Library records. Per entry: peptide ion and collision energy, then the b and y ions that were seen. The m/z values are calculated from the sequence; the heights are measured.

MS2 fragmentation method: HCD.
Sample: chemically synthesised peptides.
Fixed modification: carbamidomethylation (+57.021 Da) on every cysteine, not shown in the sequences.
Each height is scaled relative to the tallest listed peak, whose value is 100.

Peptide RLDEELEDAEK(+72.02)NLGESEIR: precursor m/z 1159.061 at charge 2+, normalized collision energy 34
175.119 87 y1
270.192 14 b2
288.203 94 y2
385.219 90 b3
504.278 47 y4
514.262 29 b4
643.305 32 b5
803.426 12 y7
885.431 25 b7
917.469 17 y8
1000.458 100 b8
1117.585 25 y9
1200.538 21 b10
1317.664 80 y11
1514.697 15 b12
1813.845 14 b15

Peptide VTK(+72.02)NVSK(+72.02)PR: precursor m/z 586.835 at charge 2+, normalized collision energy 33
175.119 12 y1
201.123 9 b2
258.145 6 b4++
272.172 30 y2
401.239 4 b3
472.288 14 y3
486.777 8 y7++
515.282 9 b4
537.301 5 y8++
559.320 76 y4
614.351 3 b5
658.388 37 y5
701.383 1 b6
772.431 100 y6
901.499 3 b7
972.547 43 y7
1073.595 9 y8

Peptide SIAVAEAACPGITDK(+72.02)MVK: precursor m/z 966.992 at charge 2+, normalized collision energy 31
147.113 17 y1
201.123 50 b2
246.181 9 y2
272.160 100 b3
371.229 28 b4
377.222 3 y3
442.266 13 b5
530.789 4 y9++
577.338 24 y4
610.804 4 y10++
642.346 7 b7
692.365 9 y5
713.383 12 b8
793.412 18 y6
873.413 5 b9
906.496 6 y7
963.518 9 y8
1060.571 86 y9
1356.646 1 b14
1491.718 1 y13
1556.762 2 b15

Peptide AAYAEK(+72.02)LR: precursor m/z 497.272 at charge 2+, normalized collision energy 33
143.081 10 b2
175.119 74 y1
288.203 46 y2
306.145 9 b3
426.235 7 y6++
488.319 23 y3
617.362 57 y4
688.399 100 y5
851.462 52 y6
922.499 4 y7

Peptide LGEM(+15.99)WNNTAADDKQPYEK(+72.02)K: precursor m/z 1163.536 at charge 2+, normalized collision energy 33
147.113 7 y1
171.113 4 b2
300.155 17 b3
347.229 58 y2
447.191 17 b4
476.271 14 y3
639.335 8 y4
736.388 100 y5
847.405 14 y14++
992.541 16 y7
1107.568 11 y8
1222.595 9 y9
1293.632 16 y10
1364.669 11 y11
1465.717 7 y12
1579.760 8 y13
1693.803 8 y14

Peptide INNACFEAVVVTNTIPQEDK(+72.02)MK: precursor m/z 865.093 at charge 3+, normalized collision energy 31
147.113 10 y1
228.134 17 b2
278.153 3 y2
297.152 4 y4++
342.177 7 b3
413.214 9 b4
474.229 34 y7++
478.269 13 y3
581.295 15 y9++
593.296 19 y4
720.313 3 b6
722.339 15 y5
849.356 5 b7
850.398 6 y6
937.482 2 y16++
947.450 100 y7
1060.534 14 y8
1091.032 6 y18++
1161.582 4 y9
1224.083 2 b21++
1275.625 10 y10
1318.646 2 b12
1376.673 1 y11
1475.741 1 y12
1646.821 1 b15
1743.873 1 b16

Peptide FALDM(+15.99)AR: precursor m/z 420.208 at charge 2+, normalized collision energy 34
175.119 100 y1
219.113 48 b2
246.156 9 y2
311.155 4 y5++
332.197 3 b3
393.191 25 y3
508.218 37 y4
621.302 46 y5
692.340 26 y6

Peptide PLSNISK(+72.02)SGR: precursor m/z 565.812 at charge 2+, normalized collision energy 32
175.119 7 y1
211.144 37 b2
232.140 4 y2
298.176 12 b3
303.664 1 y5++
319.172 7 y3
360.206 2 y6++
412.219 14 b4
460.743 1 y8++
478.756 1 b9++
517.285 2 y9++
519.289 7 y4
525.303 8 b5
606.321 52 y5
612.335 1 b6
719.405 18 y6
833.448 24 y7
920.480 100 y8
1033.564 24 y9

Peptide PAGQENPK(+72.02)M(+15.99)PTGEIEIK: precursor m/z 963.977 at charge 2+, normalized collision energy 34
147.113 34 y1
169.097 24 b2
226.119 34 b3
260.197 33 y2
354.177 44 b4
389.239 23 y3
483.220 43 b5
597.263 44 b6
688.388 28 y6
886.488 100 y8
1033.523 19 y9
1041.467 29 b9
1330.692 58 y11
1444.735 16 y12

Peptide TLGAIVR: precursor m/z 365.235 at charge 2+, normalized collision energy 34
175.119 46 y1
215.139 15 b2
258.169 1 y5++
272.160 3 b3
274.187 5 y2
387.271 5 y3
458.309 7 y4
515.330 100 y5
628.414 8 y6

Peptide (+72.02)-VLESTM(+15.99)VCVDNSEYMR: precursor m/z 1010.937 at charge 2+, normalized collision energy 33
172.097 8 b1
175.119 51 y1
285.181 100 b2
306.159 13 y2
414.223 68 b3
469.223 33 y3
501.255 17 b4
598.265 15 y4
602.303 6 b5
685.297 18 y5
799.340 82 y6
848.407 4 b7
914.367 82 y7
1013.436 62 y8

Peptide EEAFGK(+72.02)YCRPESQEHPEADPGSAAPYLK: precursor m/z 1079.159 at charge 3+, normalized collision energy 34
147.113 20 y1
259.092 18 b2
260.197 28 y2
520.313 100 y4
591.350 22 y5
734.336 17 b6
903.493 76 y9
963.447 15 y18++
1310.583 17 b10
1315.653 24 y13

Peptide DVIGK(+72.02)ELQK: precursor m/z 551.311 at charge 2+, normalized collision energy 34
147.113 12 y1
215.103 38 b2
275.171 10 y2
328.187 3 b3
359.211 1 y5++
385.208 1 b4
387.721 1 y6++
388.255 13 y3
444.263 9 y7++
517.298 13 y4
717.414 14 y5
774.436 100 y6
887.520 48 y7

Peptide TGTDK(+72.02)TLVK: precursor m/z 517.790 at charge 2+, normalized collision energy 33
147.113 81 y1
159.076 75 b2
246.181 42 y2
260.124 11 b3
330.718 2 y5++
359.265 20 y3
375.151 6 b4
388.232 6 y6++
438.755 15 y7++
460.313 39 y4
467.266 3 y8++
575.267 5 b5
660.429 62 y5
676.315 3 b6
775.456 100 y6
789.399 2 b7
876.504 68 y7
888.467 1 b8
933.525 68 y8